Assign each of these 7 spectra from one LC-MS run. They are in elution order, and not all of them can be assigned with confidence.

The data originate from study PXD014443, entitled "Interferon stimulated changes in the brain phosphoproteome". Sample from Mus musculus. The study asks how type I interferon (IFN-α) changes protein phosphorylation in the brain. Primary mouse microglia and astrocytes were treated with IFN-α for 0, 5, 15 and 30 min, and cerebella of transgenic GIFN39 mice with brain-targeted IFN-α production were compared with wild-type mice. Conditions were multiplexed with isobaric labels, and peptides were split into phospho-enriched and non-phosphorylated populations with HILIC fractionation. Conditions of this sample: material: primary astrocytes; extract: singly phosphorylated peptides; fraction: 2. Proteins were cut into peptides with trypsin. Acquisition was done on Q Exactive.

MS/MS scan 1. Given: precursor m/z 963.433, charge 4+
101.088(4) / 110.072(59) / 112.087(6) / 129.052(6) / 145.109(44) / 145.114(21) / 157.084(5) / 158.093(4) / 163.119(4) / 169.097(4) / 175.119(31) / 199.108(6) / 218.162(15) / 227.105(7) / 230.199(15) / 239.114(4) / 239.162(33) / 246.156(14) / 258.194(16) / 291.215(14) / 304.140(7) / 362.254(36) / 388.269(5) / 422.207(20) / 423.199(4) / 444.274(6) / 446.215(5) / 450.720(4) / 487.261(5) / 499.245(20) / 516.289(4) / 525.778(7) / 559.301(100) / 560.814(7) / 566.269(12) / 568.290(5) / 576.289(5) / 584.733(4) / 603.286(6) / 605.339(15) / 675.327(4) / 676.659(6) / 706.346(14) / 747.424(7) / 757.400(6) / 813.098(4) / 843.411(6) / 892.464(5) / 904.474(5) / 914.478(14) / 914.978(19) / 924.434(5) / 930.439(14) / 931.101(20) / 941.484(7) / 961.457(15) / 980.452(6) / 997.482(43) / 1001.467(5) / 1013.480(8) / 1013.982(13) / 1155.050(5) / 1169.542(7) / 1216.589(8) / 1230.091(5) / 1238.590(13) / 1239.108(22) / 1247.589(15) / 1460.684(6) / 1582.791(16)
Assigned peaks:
| m/z | ion |
|---|---|
| 175.119 | y1 +R |
| 246.156 | y2 +A |
| 706.346 | y8 |
| 843.411 | y9 +H |
| 422.207 | y9^2+ |
| 450.720 | y10^2+ +G |
| 997.482 | y11 +P |
| 499.245 | y11^2+ |
| 258.194 | b1 +(+144.10)-I |
| 444.274 | b2 +W |
| 559.301 | b3 +D |
| 757.400 | b5 +PT |
| 941.484 | b7 +PS |
| 158.093 | y1-NH3 |
| 980.452 | y11-NH3 |
| 1013.480 | y22-H3PO4^2+ |
| 230.199 | a1 |
| 169.097 | int PA |
| 199.108 | int PT |
| 423.199 | int TPSH |
| 110.072 | H immonium |
| 112.087 | R-NH3 immonium |
| 145.109 | intact tag |
| 1013.982 | y22-H3PO4^2+ 13C |
Best match: (+144.10)-IWDPTPSHT(+79.97)PAGAATPGRGDTPGHAT(+79.97)PGHGGATSSAR, probability 30% or (+144.10)-IWDPTPSHT(+79.97)PAGAATPGRGDT(+79.97)PGHATPGHGGATSSAR, probability 20% or (+144.10)-IWDPTPSHTPAGAAT(+79.97)PGRGDTPGHAT(+79.97)PGHGGATSSAR, probability 15% or (+144.10)-IWDPTPSHTPAGAAT(+79.97)PGRGDT(+79.97)PGHATPGHGGATSSAR, probability 10% or other, probability 25%
The fragments leave the site open.
Observed mass: 3849.703 Da

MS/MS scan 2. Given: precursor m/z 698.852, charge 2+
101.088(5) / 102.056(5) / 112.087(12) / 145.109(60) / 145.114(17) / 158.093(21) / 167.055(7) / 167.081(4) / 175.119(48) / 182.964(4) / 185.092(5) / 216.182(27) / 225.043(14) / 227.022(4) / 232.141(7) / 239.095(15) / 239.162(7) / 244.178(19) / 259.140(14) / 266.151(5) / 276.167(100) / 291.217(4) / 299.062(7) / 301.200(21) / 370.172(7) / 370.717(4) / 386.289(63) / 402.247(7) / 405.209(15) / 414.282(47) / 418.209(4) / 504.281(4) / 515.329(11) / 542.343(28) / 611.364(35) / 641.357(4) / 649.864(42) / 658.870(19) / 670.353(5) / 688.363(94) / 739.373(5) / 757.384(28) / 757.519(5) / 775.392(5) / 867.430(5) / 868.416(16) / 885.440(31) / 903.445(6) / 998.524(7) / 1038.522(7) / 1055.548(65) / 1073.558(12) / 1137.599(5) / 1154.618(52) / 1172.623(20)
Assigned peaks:
| m/z | ion |
|---|---|
| 175.119 | y1 +R |
| 276.167 | y2 +T |
| 405.209 | y3 +E |
| 504.281 | y4 +V |
| 688.363 | y6 +PS |
| 244.178 | b1 +(+144.10)-V |
| 301.200 | b2 +G |
| 414.282 | b3 +L |
| 542.343 | b4 +Q |
| 158.093 | y1-NH3 |
| 259.140 | y2-NH3 |
| 670.353 | y6-H2O |
| 757.384 | y7-H3PO4 |
| 885.440 | y8-H3PO4 |
| 998.524 | y9-H3PO4 |
| 1055.548 | y10-H3PO4 |
| 611.364 | b5-H3PO4 |
| 216.182 | a1 |
| 386.289 | a3 |
| 649.864 | precursor-H3PO4^2+ |
| 167.081 | int PS-H2O |
| 185.092 | int PS |
| 102.056 | E immonium |
| 112.087 | R-NH3 immonium |
| 145.109 | intact tag |
Best match: (+144.10)-VGLQS(+79.97)PSVETR, probability 99%
Chemical formula: C53[13C]3H98N16[15N]O22P; Theoretical neutral mass: 1395.6881 Da; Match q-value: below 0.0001; Species: Mus musculus; Observed mass: 1395.689 Da

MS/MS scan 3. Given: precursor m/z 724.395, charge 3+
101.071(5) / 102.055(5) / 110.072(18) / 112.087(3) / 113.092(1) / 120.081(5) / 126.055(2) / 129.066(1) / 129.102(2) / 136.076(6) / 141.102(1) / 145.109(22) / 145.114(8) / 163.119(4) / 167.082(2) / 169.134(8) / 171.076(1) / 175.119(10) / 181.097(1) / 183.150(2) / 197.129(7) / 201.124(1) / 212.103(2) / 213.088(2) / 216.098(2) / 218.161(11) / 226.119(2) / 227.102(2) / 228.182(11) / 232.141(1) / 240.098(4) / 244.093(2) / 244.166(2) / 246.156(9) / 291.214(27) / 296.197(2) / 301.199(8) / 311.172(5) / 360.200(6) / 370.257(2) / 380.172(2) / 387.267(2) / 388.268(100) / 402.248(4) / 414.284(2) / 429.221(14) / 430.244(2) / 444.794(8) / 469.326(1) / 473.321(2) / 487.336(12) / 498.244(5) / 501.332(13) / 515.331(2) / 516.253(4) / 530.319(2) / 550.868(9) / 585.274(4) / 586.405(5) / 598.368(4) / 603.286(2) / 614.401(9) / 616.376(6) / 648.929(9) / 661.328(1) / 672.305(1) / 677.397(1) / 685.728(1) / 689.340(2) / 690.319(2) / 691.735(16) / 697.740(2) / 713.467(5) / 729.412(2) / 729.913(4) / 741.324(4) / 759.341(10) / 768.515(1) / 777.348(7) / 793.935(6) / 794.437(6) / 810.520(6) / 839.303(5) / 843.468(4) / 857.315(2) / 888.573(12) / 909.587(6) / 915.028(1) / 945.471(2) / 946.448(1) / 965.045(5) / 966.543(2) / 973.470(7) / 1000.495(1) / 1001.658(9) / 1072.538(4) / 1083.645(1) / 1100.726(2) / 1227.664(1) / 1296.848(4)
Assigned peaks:
| m/z | ion |
|---|---|
| 291.214 | y1 +K(+144.10) |
| 388.268 | y2 +P |
| 487.336 | y3 +V |
| 616.376 | y4 +E |
| 888.573 | y5 +K(+144.10) |
| 444.794 | y5^2+ |
| 1001.658 | y6 +L |
| 501.332 | y6^2+ |
| 1100.726 | y7 +V |
| 550.868 | y7^2+ |
| 1296.848 | y9 +PV |
| 648.929 | y9^2+ |
| 246.156 | b1 +(+144.10)-T |
| 360.200 | b2 +N |
| 370.257 | y2-H2O |
| 469.326 | y3-H2O |
| 598.368 | y4-H2O |
| 429.221 | b3-H3PO4 |
| 516.253 | b4-H3PO4 |
| 603.286 | b5-H3PO4 |
| 690.319 | b6-H3PO4 |
| 777.348 | b7-H3PO4 |
| 857.315 | b7-H2O |
| 973.470 | b9-H3PO4 |
| 1072.538 | b10-H3PO4 |
| 729.412 | b12-H3PO4^2+ |
| 793.935 | b13-H3PO4^2+ |
| 843.468 | b14-H3PO4^2+ |
| 218.161 | a1 |
| 691.735 | precursor-H3PO4^3+ |
| 169.134 | int PV-CO |
| 197.129 | int PV |
| 296.197 | int PVV |
| 402.248 | int K(+144.10)E |
| 515.331 | int LK(+144.10)E |
| 614.401 | int VLK(+144.10)E |
| 810.520 | int PVVLK(+144.10)E |
| 102.055 | E immonium |
| 145.109 | intact tag |
| 794.437 | b13-H3PO4^2+ 13C |
Best match: (+144.10)-TNS(+79.97)SSSSPVVLK(+144.10)EVPK(+144.10), probability 75% or (+144.10)-TNSS(+79.97)SSSPVVLK(+144.10)EVPK(+144.10), probability 5% or (+144.10)-TNSSS(+79.97)SSPVVLK(+144.10)EVPK(+144.10), probability 5% or (+144.10)-TNSSSSS(+79.97)PVVLK(+144.10)EVPK(+144.10), probability 5%
The fragments leave the site open.
Species: Mus musculus; Observed mass: 2170.163 Da

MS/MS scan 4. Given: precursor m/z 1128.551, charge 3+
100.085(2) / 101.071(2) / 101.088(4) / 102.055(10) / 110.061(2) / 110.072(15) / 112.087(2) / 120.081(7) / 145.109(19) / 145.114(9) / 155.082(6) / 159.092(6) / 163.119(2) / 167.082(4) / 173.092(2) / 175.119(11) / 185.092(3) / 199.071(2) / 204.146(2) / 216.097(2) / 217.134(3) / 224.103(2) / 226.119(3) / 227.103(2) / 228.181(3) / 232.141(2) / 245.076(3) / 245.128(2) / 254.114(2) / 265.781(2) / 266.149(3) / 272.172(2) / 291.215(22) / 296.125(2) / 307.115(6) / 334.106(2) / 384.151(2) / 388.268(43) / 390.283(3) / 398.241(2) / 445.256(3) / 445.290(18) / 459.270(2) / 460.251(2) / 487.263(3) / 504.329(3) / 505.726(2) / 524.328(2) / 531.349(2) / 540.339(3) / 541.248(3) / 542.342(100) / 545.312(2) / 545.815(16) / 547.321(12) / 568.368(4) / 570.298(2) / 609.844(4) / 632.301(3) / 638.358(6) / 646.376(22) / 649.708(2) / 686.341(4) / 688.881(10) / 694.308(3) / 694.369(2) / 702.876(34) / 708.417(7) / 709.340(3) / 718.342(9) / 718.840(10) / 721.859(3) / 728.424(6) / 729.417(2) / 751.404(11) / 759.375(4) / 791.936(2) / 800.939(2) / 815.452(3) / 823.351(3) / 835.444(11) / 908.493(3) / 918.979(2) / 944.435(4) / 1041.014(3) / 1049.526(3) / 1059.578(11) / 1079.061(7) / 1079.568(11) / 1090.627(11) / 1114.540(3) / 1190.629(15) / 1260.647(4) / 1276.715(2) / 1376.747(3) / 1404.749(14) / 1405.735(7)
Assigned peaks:
| m/z | ion |
|---|---|
| 291.215 | y1 +K(+144.10) |
| 388.268 | y2 +P |
| 445.290 | y3 +G |
| 542.342 | y4 +P |
| 728.424 | y5 +W |
| 815.452 | y6 +S |
| 1059.578 | y8 +PF |
| 531.349 | b2 +(+144.10)-NK(+144.10) |
| 646.376 | b3 +D |
| 1090.627 | b6 +GK(+144.10)D |
| 545.815 | b6^2+ |
| 609.844 | b7^2+ +Q |
| 638.358 | b8^2+ +G |
| 1404.749 | b9 +E |
| 702.876 | b9^2+ |
| 751.404 | b10^2+ +P |
| 800.939 | b11^2+ +V |
| 524.328 | y4-H2O |
| 694.369 | b9-NH3^2+ |
| 791.936 | b11-H2O^2+ |
| 835.444 | b12-H3PO4^2+ |
| 1049.526 | b16-H3PO4^2+ |
| 1376.747 | a9 |
| 155.082 | int PG |
| 167.082 | int PS-H2O |
| 185.092 | int PS |
| 217.134 | int PF-CO |
| 227.103 | int EP |
| 245.076 | int ED |
| 245.128 | int PF |
| 445.256 | int K(+144.10)DG |
| 101.071 | Q immonium |
| 102.055 | E immonium |
| 120.081 | F immonium |
| 159.092 | W immonium |
| 145.109 | intact tag |
Best match: (+144.10)-NK(+144.10)DGK(+144.10)DQGEPVS(+79.97)PSEDEPFSWPGPK(+144.10), probability 98%
Chemical formula: C135[13C]12H224N35[15N]4O50P; Theoretical neutral mass: 3382.6206 Da; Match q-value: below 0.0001; Species: Mus musculus; Observed mass: 3382.631 Da

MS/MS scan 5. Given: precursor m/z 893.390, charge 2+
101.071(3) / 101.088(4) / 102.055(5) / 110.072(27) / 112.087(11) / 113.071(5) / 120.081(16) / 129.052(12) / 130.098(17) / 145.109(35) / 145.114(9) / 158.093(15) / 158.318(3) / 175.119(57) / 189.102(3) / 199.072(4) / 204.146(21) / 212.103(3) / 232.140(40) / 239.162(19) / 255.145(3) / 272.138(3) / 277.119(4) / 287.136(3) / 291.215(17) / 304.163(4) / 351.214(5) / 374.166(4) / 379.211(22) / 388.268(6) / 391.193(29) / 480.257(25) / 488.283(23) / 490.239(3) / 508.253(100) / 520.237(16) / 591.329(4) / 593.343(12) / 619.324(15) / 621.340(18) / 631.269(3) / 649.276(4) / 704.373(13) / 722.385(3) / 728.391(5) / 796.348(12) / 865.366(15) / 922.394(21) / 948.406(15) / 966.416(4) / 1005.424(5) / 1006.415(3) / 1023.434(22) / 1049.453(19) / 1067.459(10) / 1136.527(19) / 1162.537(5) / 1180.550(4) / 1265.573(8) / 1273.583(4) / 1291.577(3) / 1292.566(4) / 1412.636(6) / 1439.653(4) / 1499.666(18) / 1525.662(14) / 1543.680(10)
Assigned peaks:
| m/z | ion |
|---|---|
| 175.119 | y1 +R |
| 304.163 | y2 +E |
| 391.193 | y3 +S |
| 520.237 | y4 +E |
| 649.276 | y5 +E |
| 796.348 | y6 +F |
| 232.140 | b1 +(+144.10)-S |
| 379.211 | b2 +F |
| 508.253 | b3 +E |
| 621.340 | b4 +L |
| 722.385 | b5 +T |
| 158.093 | y1-NH3 |
| 287.136 | y2-NH3 |
| 374.166 | y3-NH3 |
| 631.269 | y5-H2O |
| 865.366 | y7-H3PO4 |
| 966.416 | y8-H3PO4 |
| 1067.459 | y9-H3PO4 |
| 1180.550 | y10-H3PO4 |
| 490.239 | b3-H2O |
| 704.373 | b5-H2O |
| 204.146 | a1 |
| 351.214 | a2 |
| 480.257 | a3 |
| 593.343 | a4 |
| 277.119 | int FE |
| 102.055 | E immonium |
| 112.087 | R-NH3 immonium |
| 120.081 | F immonium |
| 145.109 | intact tag |
Best match: (+144.10)-SFELTTS(+79.97)FEESER, probability 95%
Chemical formula: C71[13C]3H113N17[15N]O31P; Theoretical neutral mass: 1784.7628 Da; Species: Mus musculus; Observed mass: 1784.765 Da

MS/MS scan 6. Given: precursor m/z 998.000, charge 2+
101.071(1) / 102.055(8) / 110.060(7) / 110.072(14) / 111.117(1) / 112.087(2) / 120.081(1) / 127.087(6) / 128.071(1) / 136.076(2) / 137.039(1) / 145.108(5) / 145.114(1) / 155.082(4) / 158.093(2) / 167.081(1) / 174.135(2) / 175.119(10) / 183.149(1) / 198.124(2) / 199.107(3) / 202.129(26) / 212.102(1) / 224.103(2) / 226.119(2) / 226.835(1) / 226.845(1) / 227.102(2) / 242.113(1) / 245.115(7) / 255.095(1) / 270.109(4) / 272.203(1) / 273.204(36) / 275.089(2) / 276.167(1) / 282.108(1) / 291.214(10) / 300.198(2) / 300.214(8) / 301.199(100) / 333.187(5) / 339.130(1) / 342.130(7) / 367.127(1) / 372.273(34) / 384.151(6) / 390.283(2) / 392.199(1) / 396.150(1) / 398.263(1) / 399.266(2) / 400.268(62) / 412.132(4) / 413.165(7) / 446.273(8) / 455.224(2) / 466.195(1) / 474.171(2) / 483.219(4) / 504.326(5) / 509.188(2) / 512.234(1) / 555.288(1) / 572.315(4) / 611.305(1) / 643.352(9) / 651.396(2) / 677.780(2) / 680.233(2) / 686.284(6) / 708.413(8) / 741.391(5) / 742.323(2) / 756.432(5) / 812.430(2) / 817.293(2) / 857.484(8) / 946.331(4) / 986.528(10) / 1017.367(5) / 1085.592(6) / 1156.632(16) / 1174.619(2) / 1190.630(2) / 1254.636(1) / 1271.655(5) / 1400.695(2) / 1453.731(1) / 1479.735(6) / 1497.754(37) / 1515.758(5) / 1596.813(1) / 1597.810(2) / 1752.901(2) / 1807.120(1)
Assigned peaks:
| m/z | ion |
|---|---|
| 175.119 | y1 +R |
| 276.167 | y2 +T |
| 333.187 | y3 +G |
| 446.273 | y4 +L |
| 202.129 | b1 +(+144.10)-G |
| 301.199 | b2 +V |
| 400.268 | b3 +V |
| 741.391 | b6 +PED |
| 812.430 | b7 +A |
| 158.093 | y1-NH3 |
| 572.315 | y6-H3PO4 |
| 643.352 | y7-H3PO4 |
| 756.432 | y8-H3PO4 |
| 857.484 | y9-H3PO4 |
| 986.528 | y10-H3PO4 |
| 1085.592 | y11-H3PO4 |
| 1156.632 | y12-H3PO4 |
| 1271.655 | y13-H3PO4 |
| 1400.695 | y14-H3PO4 |
| 1497.754 | y15-H3PO4 |
| 1596.813 | y16-H3PO4 |
| 174.135 | a1 |
| 273.204 | a2 |
| 372.273 | a3 |
| 199.107 | int PE-CO |
| 227.102 | int PE |
| 342.130 | int PED |
| 413.165 | int PEDA |
| 512.234 | int PEDAV |
| 102.055 | E immonium |
| 112.087 | R-NH3 immonium |
| 145.108 | intact tag |
| 1597.810 | y16-H3PO4 13C |
Best match: (+144.10)-GVVPEDAVETLAGS(+79.97)LGTR, probability 99%
Chemical formula: C79[13C]3H140N22[15N]O32P; Theoretical neutral mass: 1993.9843 Da; Species: Mus musculus; Observed mass: 1993.985 Da

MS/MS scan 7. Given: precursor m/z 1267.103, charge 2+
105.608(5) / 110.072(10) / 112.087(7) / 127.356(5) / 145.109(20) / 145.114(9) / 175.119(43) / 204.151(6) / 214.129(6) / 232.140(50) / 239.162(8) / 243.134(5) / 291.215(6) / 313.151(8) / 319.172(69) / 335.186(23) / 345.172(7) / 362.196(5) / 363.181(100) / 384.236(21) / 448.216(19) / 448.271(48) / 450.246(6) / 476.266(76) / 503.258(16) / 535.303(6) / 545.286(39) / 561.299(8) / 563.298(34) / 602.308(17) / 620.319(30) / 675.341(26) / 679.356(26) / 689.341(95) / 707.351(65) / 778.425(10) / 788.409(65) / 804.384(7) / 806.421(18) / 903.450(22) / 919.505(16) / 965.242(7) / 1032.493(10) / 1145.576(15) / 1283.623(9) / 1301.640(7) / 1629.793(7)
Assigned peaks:
| m/z | ion |
|---|---|
| 175.119 | y1 +R |
| 319.172 | y3 +GS |
| 448.216 | y4 +E |
| 561.299 | y5 +L |
| 675.341 | y6 +N |
| 804.384 | y7 +E |
| 903.450 | y8 +V |
| 1032.493 | y9 +E |
| 1145.576 | y10 +L |
| 232.140 | b1 +(+144.10)-S |
| 363.181 | b2 +M |
| 476.266 | b3 +L |
| 563.298 | b4 +S |
| 620.319 | b5 +G |
| 707.351 | b6 +S |
| 806.421 | b7 +V |
| 919.505 | b8 +L |
| 1301.640 | y12-H3PO4 |
| 1629.793 | y15-H3PO4 |
| 345.172 | b2-H2O |
| 545.286 | b4-H2O |
| 602.308 | b5-H2O |
| 689.341 | b6-H2O |
| 788.409 | b7-H2O |
| 335.186 | a2 |
| 448.271 | a3 |
| 535.303 | a4 |
| 679.356 | a6 |
| 778.425 | a7 |
| 243.134 | int LE |
| 112.087 | R-NH3 immonium |
| 145.109 | intact tag |
Best match: (+144.10)-SMLSGSVLSQSS(+79.97)LEVENLEGSR, probability 90%
Chemical formula: C98[13C]3H174N28[15N]O42PS; Theoretical neutral mass: 2532.1900 Da; Species: Mus musculus; Observed mass: 2532.191 Da